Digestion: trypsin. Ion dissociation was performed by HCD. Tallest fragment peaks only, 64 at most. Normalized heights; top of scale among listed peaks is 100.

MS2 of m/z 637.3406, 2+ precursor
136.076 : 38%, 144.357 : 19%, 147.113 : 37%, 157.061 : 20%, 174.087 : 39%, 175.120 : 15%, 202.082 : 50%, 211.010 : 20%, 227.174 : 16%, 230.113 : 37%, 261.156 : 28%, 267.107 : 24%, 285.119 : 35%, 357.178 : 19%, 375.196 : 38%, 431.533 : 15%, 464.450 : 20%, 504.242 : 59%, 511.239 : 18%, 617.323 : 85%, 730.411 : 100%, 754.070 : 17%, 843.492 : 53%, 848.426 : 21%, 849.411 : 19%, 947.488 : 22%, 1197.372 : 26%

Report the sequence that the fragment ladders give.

Taking the precursor at m/z 637.3406 with its charge of 2+, we get a neutral mass of 1272.667 Da.

y series, reading in from the C-terminus, initial value water plus a proton (19.018):
y1 147.113: +128.095 = K
y2 261.156: +114.043 = N
y3 375.196: +114.040 = N
y4 504.242: +129.046 = E
y5 617.323: +113.081 = L/I
y6 730.411: +113.088 = L/I
y7 843.492: +113.081 = L/I
Final y -> MH+: 430.18 = an open gap

Combined: (430.18 Da)LLLENNK. These steps give only the mass of each gap. Mass does not tell L from I, so L stands for either.

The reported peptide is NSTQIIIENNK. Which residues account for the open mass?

430.18 Da is NSTQ, whose residues add up to 430.181.
Calculated mass 1272.667 Da; observed 1272.667 Da.

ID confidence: 99%
Fragment assignments:
| m/z | ion |
|---|---|
| 147.113 | y1 |
| 174.087 | a2 |
| 202.082 | b2 |
| 227.174 | int II |
| 230.113 | int TQ |
| 261.156 | y2 |
| 285.119 | b3-H2O |
| 357.178 | int IEN |
| 375.196 | y3 |
| 504.242 | y4 |
| 617.323 | y5 |
| 730.411 | y6 |
| 843.492 | y7 |